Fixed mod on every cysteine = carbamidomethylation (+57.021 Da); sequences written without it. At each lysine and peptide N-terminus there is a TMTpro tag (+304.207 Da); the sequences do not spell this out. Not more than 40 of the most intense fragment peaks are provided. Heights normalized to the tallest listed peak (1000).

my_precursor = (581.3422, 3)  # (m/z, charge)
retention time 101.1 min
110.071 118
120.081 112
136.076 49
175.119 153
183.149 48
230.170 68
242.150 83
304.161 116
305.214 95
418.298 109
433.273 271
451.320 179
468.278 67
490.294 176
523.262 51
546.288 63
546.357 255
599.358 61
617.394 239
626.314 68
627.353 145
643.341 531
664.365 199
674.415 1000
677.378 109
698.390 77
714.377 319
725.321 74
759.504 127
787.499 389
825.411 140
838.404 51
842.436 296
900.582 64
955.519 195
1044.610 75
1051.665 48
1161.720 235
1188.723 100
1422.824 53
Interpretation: QLAGILQAPLEER
P(correct): 0.99
Elemental formula: C71[13C]7H133N19[15N]2O23 | Calculated monoisotopic mass: 1741.0059 Da | Matched intensity: 67% | Bond coverage: 11 of 12 | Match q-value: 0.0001 | From protein: Vacuolar protein-sorting-associated protein 36 (Vps36, Q91XD6) | Protein's organism: Mus musculus | Order not shown by the fragments: L10-E11
What each peak is:
110.071 118 unassigned
120.081 112 unassigned
136.076 49 unassigned
175.119 153 y1
183.149 48 unassigned
230.170 68 unassigned
242.150 83 internal LQ
304.161 116 y2
305.214 95 tag ion
418.298 109 unassigned
433.273 271 b1
451.320 179 unassigned
468.278 67 unassigned
490.294 176 unassigned
523.262 51 unassigned
546.288 63 y4
546.357 255 b2
599.358 61 unassigned
617.394 239 b3
626.314 68 y5-NH3
627.353 145 unassigned
643.341 531 y5
664.365 199 unassigned
674.415 1000 b4
677.378 109 unassigned
698.390 77 unassigned
714.377 319 y6
725.321 74 unassigned
759.504 127 a5
787.499 389 b5
825.411 140 y7-NH3
838.404 51 unassigned
842.436 296 y7
900.582 64 b6
955.519 195 y8
1044.610 75 unassigned
1051.665 48 unassigned
1161.720 235 unassigned
1188.723 100 unassigned
1422.824 53 unassigned

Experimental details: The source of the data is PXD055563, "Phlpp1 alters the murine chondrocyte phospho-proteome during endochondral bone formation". This sample is of Mus musculus origin. The sample: material: chondrocytes; extract: total protein (unenriched); fraction: 08. Protease for the digest: trypsin. Measured on Orbitrap Fusion Lumos.